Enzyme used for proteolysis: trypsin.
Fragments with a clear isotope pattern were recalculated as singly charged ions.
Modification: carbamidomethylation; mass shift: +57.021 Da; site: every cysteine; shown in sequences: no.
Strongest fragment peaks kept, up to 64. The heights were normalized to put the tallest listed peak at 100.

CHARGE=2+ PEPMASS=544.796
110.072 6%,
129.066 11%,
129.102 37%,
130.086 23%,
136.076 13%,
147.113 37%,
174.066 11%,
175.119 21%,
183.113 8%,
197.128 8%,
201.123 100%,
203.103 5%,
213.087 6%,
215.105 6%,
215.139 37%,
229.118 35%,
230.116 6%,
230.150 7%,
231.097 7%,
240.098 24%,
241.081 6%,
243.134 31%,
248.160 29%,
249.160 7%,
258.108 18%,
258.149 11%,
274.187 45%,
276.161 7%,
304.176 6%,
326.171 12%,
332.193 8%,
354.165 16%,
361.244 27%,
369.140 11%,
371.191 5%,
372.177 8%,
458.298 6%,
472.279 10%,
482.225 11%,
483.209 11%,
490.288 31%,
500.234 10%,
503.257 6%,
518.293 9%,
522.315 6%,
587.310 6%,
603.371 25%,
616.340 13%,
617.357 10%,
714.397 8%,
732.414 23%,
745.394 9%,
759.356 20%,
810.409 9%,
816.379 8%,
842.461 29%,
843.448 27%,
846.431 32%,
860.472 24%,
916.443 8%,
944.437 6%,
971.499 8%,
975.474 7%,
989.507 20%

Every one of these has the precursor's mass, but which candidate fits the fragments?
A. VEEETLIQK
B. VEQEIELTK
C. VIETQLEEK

B
The counts of b and y ions that match are 4 for A, 9 for B and 3 for C.

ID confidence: 0.99
Matched peaks: y1-H2O 129.10, y1-NH3 130.09, y1 147.11, internal LT-H2O 197.13, a2 201.12, internal LT 215.14, b2 229.12, internal EQ-CO 230.12, y2-H2O 230.15, internal EQ-H2O 240.10, internal EI 243.13, y2 248.16, internal EQ 258.11, internal EIE-H2O 354.17, y3 361.24, internal QEI 371.19, internal EIE 372.18, y4-H2O 472.28, y4 490.29, internal EQEI 500.23, y5 603.37, y6-H2O 714.40, y6 732.41, y7-H2O 842.46, y7-NH3 843.45, y7 860.47, y8-H2O 971.50, y8 989.51